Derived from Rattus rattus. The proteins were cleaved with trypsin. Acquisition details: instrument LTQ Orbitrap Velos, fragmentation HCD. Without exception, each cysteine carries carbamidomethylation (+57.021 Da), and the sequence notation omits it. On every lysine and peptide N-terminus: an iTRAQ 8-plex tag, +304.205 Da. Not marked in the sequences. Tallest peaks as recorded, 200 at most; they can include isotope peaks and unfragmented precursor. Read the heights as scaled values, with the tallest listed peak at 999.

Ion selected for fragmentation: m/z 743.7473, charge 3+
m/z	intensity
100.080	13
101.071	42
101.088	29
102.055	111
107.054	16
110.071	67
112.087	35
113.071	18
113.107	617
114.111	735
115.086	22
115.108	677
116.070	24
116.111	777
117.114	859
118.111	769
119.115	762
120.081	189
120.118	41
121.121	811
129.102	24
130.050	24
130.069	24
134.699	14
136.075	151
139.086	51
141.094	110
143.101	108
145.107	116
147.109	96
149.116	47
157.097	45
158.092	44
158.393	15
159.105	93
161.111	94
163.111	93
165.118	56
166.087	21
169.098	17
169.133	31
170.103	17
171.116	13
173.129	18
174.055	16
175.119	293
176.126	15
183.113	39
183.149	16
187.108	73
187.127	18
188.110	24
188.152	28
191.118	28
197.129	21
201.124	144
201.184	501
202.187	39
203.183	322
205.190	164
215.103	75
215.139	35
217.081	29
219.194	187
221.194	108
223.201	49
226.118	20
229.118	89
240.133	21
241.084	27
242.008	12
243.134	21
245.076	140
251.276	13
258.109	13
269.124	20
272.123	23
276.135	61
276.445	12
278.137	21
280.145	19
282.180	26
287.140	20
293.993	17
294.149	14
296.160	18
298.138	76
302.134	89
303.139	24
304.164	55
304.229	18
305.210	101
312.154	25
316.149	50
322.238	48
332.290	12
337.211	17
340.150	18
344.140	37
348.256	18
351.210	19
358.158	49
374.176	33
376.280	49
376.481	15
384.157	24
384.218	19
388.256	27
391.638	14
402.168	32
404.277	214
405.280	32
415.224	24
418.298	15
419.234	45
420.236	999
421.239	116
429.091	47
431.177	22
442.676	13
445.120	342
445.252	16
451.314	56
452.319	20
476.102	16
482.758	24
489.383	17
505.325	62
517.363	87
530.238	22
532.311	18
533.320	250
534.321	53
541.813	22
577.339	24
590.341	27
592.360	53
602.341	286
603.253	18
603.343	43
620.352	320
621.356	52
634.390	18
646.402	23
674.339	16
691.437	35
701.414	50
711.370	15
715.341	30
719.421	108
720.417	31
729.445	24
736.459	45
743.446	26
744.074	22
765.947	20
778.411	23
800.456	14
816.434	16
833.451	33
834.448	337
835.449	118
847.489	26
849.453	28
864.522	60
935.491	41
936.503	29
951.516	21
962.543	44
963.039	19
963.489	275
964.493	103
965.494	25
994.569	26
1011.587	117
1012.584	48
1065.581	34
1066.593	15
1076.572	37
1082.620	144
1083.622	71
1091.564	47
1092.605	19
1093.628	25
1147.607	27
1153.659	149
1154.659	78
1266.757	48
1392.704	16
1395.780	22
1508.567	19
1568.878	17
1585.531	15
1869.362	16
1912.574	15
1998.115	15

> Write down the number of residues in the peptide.
Its length is 14 residues.

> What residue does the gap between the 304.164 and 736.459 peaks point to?
The distance between the peaks is 432.295, which fits the residue mass of lysine (K) with an iTRAQ 8-plex tag, 432.300.

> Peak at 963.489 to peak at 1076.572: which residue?
The residue mass of leucine or isoleucine (L/I) is 113.084, which matches the gap of 113.083.

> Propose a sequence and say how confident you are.
DLSVDELAAFQKER (99%)

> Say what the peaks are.
y1 at 175.119, y2 at 304.164, y3 at 736.459, y4 at 864.522, y5 at 1011.587, y6 at 1082.620, y6 2+ at 541.813, y7 at 1153.659, y7 2+ at 577.339, y8 at 1266.757, y9 at 1395.780, b1 at 420.236, b2 at 533.320, b3 at 620.352, b4 at 719.421, b5 at 834.448, b6 at 963.489, b7 at 1076.572, b8 at 1147.607, y1-NH3 at 158.092, y4-NH3 at 847.489, y5-NH3 at 994.569, b3-H2O at 602.341, b4-H2O at 701.414, b5-H2O at 816.434, a2 at 505.325, a3 at 592.360, a6 at 935.491, internal-SV-H2O at 169.098, internal-LS-CO at 173.129, internal-LS-H2O at 183.113, internal-SV at 187.108, internal-LS at 201.124, internal-VD at 215.103, internal-EL-CO at 215.139, internal-DE-CO at 217.081, internal-EL at 243.134, internal-DE at 245.076, internal-FQ at 276.135, internal-SVD at 302.134, internal-DEL-H2O at 340.150, internal-VDE at 344.140, internal-DEL at 358.158, internal-LSVD at 415.224, internal-SVDE at 431.177, imm Q at 101.071, imm E at 102.055, imm R-NH3 at 112.087, intact tag at 305.210, tag reporter at 113.107, tag reporter at 114.111, tag reporter at 115.108, tag reporter at 116.111, tag reporter at 117.114, tag reporter at 118.111, tag reporter at 119.115, tag reporter at 120.118, tag reporter at 121.121, y1 M+1 at 176.126, internal-SV M+1 at 188.110, internal-SVD M+1 at 303.139, b1 M+1 at 421.239, b2 M+1 at 534.321, b3-H2O M+1 at 603.343, b3 M+1 at 621.356, b4 M+1 at 720.417, b5 M+1 at 835.449, a6 M+1 at 936.503, b6 M+1 at 964.493, b6 M+2 at 965.494, y5 M+1 at 1012.584, y6 M+1 at 1083.622, y7 M+1 at 1154.659

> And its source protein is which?
Large ribosomal subunit protein uL11m (Mrpl11, Q5XIE3, Rattus norvegicus), residues 158 to 171.

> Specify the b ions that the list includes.
b1, b2, b3, b4, b5, b6, b7 and b8.

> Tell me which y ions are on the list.
y1, y2, y3, y4, y5, y6, y7, y8 and y9.

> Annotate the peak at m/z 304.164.
The ion observed at m/z 304.164 is y2. It represents the last 2 residues (ER), charge 1+.